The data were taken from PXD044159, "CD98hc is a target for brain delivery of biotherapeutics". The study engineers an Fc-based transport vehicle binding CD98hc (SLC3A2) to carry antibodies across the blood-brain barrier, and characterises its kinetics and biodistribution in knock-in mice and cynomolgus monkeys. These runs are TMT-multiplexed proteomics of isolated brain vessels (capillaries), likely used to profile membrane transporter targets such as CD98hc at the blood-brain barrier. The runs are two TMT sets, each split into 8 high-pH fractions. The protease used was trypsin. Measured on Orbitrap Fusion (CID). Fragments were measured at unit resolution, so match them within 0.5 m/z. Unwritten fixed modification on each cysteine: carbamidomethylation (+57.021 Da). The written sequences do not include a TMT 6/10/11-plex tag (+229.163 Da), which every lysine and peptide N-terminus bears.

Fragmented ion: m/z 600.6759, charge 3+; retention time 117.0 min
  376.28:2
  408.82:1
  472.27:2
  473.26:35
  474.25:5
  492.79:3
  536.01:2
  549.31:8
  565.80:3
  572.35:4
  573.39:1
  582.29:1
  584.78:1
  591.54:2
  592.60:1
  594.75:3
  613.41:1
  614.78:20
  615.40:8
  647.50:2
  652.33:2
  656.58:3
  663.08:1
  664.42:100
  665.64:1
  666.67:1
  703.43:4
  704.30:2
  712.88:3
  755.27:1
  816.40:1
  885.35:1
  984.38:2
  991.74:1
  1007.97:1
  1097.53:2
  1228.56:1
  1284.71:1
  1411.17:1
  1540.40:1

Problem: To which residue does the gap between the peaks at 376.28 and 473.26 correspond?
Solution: The peaks are 96.98 apart, matching proline (P) with residue mass 97.05.

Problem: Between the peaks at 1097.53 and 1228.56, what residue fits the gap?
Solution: The two peaks differ by 131.03; this matches methionine (M), residue mass 131.04.

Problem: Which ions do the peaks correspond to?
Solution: 376.28 -> y(1); 473.26 -> y(2); 572.35 -> y(3); 703.43 -> y(4); 885.35 -> b(5); 492.79 -> b(6)++; 1097.53 -> b(7); 549.31 -> b(7)++; 1228.56 -> b(8); 614.78 -> b(8)++; 664.42 -> b(9)++; 712.88 -> b(10)++; 594.75 -> precursor-H2O+++; 474.25 -> y(2) isotope; 573.39 -> y(3) isotope; 704.30 -> y(4) isotope

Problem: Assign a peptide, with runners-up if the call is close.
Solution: TYNYNVLMVPK [99%]

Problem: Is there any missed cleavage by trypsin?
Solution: No, none.

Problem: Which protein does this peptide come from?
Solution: Band 3 anion transport protein (SLC4A1, P02730), residues 552 to 562.

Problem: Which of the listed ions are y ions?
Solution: y1, y2, y3 and y4.